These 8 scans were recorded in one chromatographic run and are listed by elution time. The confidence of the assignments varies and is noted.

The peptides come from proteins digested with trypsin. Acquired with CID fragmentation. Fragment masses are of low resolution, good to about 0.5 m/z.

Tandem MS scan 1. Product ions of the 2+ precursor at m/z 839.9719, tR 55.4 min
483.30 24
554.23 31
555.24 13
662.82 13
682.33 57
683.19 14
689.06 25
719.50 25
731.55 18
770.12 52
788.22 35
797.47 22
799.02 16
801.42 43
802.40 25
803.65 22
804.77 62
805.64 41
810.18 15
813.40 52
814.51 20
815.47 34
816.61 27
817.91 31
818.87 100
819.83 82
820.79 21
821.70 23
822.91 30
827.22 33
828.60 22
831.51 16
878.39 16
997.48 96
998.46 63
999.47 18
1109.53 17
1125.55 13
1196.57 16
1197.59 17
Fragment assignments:
y7 801.42
y9 +PV 997.48
y10 +Q 1125.55
y11 +A 1196.57
y12^2+ +Q 662.82
y13^2+ +L 719.50
b4 483.30
b5 +A 554.23
b6 +Q 682.33
b8 +PV 878.39
b5 isotope 555.24
b6 isotope 683.19
y7 isotope 802.40
y9 isotope 998.46
Call: (+57.02)-LALQAQPVPDELVTK
Reliability: less likely, 35%

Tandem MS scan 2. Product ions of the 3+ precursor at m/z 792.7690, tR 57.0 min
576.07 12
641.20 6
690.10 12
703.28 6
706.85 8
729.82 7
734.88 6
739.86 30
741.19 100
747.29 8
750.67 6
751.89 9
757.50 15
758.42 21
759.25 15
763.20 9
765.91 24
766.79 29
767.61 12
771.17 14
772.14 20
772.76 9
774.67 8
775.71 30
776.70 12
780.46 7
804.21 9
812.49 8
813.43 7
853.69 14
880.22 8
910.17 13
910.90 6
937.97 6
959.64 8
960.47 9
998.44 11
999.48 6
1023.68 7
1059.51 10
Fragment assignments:
y10^2+ 576.07
y12^2+ +ID 690.10
y13^2+ +D 747.29
b7 812.49
b9 +AD 998.44
b13^2+ 739.86
b14^2+ +Q 804.21
b15^2+ +V 853.69
b16^2+ +L 910.17
b17^2+ +V 959.64
b18^2+ +Q 1023.68
b19^2+ +A 1059.51
b9 isotope 999.48
Call: (+57.02)-RIVITGDADIDHDQVLVQAIK
Reliability: about even, 60%

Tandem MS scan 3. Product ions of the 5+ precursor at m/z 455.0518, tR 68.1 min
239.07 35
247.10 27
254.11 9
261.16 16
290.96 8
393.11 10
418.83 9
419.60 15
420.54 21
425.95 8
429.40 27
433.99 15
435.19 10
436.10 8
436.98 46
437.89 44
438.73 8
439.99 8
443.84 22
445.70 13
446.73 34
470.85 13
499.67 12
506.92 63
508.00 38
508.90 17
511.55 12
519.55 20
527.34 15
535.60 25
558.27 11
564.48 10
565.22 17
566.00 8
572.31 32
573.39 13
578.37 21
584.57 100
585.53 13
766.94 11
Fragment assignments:
y3 +K(+57.02)PK 429.40
y9^2+ 506.92
y10^2+ +M 572.31
y13^2+ +FEL 766.94
y14^3+ +A 535.60
y15^3+ +F 584.57
b5^2+ 261.16
b8^2+ +FAF 443.84
b10^2+ +EL 565.22
Call: VHNVAFAFELMLDGGLKK(+57.02)PK
Reliability: less likely, 20%
Close rivals: VHNVAFAFELMLDGGLK(+57.02)KPK (less likely, 5%); VHNVAFAFELMLD(+57.02)GGLKKPK (less likely, 5%)

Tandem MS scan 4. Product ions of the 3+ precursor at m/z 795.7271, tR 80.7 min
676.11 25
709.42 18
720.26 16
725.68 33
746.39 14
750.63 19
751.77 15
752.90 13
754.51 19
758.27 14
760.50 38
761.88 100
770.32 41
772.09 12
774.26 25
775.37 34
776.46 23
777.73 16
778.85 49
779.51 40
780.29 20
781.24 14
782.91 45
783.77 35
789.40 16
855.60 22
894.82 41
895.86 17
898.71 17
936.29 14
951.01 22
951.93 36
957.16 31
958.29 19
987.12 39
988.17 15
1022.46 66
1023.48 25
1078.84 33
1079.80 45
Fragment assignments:
y7 789.40
y8 +F 936.29
b7 709.42
b14^2+ 725.68
b16^2+ +FL 855.60
y6 or y12-H2O^2+ 676.11
Call: (+57.02)-IPEALAGPPNDFGLFLSDDDPK
Reliability: less likely, 25%
Close rivals: IPEALAGPPND(+57.02)FGLFLSDDDPK (less likely, 10%)

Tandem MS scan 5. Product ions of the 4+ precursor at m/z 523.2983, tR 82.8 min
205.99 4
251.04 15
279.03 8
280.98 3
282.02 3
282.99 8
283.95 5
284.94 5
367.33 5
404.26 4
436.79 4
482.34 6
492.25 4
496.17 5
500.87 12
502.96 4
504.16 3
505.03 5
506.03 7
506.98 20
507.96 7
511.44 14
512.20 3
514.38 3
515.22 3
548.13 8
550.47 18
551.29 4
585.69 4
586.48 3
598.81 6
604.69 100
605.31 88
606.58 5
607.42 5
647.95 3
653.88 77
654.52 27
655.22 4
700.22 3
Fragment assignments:
y9^2+ 500.87
y10^2+ +V 550.47
y17^3+ 604.69
y18^3+ +F 653.88
b2 +MF 279.03
a2 251.04
Call: MFGIDKDAIVQAVK(+57.02)GLVTK
Reliability: about even, 50%
Close rivals: MFGIDKDAIVQAVKGLVTK(+57.02) (less likely, 10%)

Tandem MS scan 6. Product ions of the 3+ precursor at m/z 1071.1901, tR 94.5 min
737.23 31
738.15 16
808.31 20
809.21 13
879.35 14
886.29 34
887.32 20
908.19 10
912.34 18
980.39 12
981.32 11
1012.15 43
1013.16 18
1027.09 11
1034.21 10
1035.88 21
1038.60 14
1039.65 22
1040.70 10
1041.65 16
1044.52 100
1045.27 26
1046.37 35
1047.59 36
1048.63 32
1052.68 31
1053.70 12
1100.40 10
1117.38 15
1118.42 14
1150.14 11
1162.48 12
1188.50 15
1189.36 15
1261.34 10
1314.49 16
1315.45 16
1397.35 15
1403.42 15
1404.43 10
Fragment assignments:
y7 886.29
y8 +C(+57.02) 1046.37
y9 +A 1117.38
y10 +A 1188.50
y17^2+ 980.39
y21^2+ 1150.14
b9 912.34
b20^2+ 1012.15
b21^2+ +A 1047.59
b27^2+ 1397.35
y9-NH3 1100.40
b21-H2O^2+ 1038.60
y7 isotope 887.32
Call: QLISGNLDAPEGGLDAIMQVAAC(+57.02)PEEIGWR at M+1
Reliability: about even, 60%

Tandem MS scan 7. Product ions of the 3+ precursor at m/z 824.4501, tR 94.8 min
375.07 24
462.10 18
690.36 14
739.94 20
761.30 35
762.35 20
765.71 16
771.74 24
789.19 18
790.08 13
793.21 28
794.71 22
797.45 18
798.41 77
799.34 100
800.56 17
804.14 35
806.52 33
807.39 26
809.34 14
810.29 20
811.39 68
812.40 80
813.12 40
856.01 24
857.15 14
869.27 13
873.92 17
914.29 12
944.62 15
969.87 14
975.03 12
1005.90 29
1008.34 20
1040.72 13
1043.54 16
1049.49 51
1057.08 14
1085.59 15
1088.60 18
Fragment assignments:
y3 +SLR 375.07
y4 +S 462.10
y6 +DL 690.36
y7 +A 761.30
b7 812.40
b14^2+ 806.52
b15^2+ +V 856.01
b18^2+ +ADL 1005.90
b19^2+ +S 1049.49
y20-H2O^2+ 1085.59
b14-H2O^2+ 797.45
y7 isotope 762.35
Call: (+57.02)-IISLSQLLQEDSLNVADLSSLR
Reliability: less likely, 35%

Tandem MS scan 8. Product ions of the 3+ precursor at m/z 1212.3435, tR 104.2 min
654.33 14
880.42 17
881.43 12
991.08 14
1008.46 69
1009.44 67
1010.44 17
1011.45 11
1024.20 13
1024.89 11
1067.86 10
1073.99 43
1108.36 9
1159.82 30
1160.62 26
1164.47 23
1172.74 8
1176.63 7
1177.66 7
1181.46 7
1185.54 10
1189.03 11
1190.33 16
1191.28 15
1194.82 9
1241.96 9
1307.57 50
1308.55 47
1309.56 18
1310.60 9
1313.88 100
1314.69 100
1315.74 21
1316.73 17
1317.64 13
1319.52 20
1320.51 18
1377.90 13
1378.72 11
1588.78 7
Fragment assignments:
y12 1307.57
y12^2+ 654.33
y19^2+ 1024.20
y20^2+ +S 1067.86
y22^2+ +PS 1159.82
y26^2+ 1377.90
b8 880.42
b22^2+ 1164.47
b11-NH3 1185.54
b20-H2O^2+ 1024.89
y9 or b9 1008.46
y25^2+ or b25^2+ 1313.88
b8 isotope 881.43
y12 isotope 1308.55
Call: LLPMAIQIQPPNPSSPAPTLFLPSDPPLAWLLAK at M+1
Reliability: about even, 50%